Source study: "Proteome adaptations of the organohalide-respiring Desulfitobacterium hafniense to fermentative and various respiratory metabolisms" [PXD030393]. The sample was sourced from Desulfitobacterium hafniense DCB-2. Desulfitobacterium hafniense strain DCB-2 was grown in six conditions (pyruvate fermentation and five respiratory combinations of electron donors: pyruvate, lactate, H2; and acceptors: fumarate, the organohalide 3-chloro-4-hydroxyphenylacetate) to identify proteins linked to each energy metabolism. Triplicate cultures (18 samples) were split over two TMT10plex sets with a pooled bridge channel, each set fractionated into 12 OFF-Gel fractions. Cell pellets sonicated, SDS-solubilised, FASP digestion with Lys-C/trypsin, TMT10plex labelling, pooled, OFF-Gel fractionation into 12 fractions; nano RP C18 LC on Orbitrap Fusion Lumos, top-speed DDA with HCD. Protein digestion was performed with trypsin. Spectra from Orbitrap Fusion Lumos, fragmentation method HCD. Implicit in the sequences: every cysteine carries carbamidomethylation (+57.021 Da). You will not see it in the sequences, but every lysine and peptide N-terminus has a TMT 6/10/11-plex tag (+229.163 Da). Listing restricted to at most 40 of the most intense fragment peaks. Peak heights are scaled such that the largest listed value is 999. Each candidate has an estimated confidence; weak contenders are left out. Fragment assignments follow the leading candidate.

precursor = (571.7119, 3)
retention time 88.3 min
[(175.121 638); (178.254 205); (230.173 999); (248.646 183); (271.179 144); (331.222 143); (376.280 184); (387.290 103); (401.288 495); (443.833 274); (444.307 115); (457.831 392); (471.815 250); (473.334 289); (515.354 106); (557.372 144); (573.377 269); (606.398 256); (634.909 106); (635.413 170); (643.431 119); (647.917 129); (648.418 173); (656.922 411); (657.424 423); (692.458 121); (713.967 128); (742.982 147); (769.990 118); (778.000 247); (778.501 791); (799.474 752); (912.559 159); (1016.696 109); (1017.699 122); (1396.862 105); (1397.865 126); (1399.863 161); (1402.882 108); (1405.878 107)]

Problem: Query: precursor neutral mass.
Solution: 1712.114 Da, where the mass equals 3 times (m/z − 1.00728).

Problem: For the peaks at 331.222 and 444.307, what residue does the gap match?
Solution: The step is 113.085; leucine or isoleucine (L/I) has residue mass 113.084 and matches it.

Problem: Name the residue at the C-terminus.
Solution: That is arginine (R).

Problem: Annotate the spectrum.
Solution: 175.121 y1 +R, 401.288 y3 +II, 573.377 y5 +AT, 799.474 y7 +PE, 912.559 y8 +I, 635.413 y9++ +K, 331.222 b1 +T, 444.307 b2 +L, 457.831 b4++ +KI, 606.398 b7++ +PEA, 656.922 b8++ +T, 271.179 y2-NH3, 647.917 b8-H2O++, 230.173 tag ion, 648.418 b8-H2O++ isotope, 657.424 b8++ isotope

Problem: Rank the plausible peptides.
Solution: TLKIPEATIIR
Chance of being right: 99%
Lower-ranked matches: none in contention